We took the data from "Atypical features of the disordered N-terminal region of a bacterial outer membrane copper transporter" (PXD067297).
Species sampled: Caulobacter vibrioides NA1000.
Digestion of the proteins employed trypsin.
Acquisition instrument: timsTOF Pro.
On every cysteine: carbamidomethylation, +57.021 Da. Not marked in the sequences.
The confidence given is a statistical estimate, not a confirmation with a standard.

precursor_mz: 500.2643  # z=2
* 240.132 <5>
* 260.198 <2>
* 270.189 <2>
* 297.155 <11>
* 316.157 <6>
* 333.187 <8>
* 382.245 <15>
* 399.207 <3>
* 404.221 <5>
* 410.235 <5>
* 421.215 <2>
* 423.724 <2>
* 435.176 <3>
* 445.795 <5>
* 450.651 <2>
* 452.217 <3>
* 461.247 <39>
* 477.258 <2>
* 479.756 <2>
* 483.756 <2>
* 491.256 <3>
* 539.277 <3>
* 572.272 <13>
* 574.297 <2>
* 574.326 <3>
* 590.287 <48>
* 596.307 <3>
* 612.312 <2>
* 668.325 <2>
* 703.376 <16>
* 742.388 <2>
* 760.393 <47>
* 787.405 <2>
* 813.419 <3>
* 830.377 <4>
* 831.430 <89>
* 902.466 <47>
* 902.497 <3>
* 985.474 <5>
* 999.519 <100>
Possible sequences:
1) PAAGLEGATGR 99%
Chemical formula: C41H70N14O15; Theoretical neutral mass: 998.5145 Da; Mass error: -0.5 ppm; Organism: Caulobacter vibrioides; Precursor neutral mass: 998.514 Da; Residues the ladder does not order: T9-R11
Interpreted peaks: b3 at 240.132 | b4 at 297.155 | y3-17 at 316.157 | y3 at 333.187 | a5 at 382.245 | y4 at 404.221 | b5 at 410.235 | y5 at 461.247 | parent-18^2 at 491.256 | b6 at 539.277 | y6-18 at 572.272 | y6 at 590.287 | b7 at 596.307 | y7 at 703.376 | y8-18 at 742.388 | y8 at 760.393 | y9-18 at 813.419 | y9 at 831.430 | y10 at 902.466 | parent at 999.519